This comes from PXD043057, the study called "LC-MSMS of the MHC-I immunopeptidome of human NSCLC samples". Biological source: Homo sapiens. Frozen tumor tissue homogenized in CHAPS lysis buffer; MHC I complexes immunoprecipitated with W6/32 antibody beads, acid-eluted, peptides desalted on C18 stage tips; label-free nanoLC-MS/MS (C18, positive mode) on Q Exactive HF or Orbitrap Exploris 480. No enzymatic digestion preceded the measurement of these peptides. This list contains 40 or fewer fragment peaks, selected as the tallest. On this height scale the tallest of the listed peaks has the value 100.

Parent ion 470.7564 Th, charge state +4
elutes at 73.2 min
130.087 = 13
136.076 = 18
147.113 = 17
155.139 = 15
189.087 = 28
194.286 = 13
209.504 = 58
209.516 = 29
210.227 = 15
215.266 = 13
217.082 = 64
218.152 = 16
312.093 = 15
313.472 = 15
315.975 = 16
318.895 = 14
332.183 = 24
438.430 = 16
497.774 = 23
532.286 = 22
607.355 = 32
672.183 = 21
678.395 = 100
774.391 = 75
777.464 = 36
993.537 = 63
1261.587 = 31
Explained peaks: 130.087 y1-NH3+, 147.113 y1+, 189.087 internal-SE-CO, 217.082 internal-SE, 218.152 y2+, 532.286 b4+, 607.355 y5+, 678.395 y6+, 774.391 b6+, 777.464 y7+, 993.537 y9+
Ranking:
* FLRDNQLSEVANKFAK [99%]
Mods: none | Monoisotopic mass: 1878.9952 Da | Backbone bonds with an ion: 8 of 15 | Protein match: Nucleolar and coiled-body phosphoprotein 1 (NOLC1, Q14978) | Residues whose order the peaks leave open: F1-D4, N5-Q6, S8-E9, N12-F14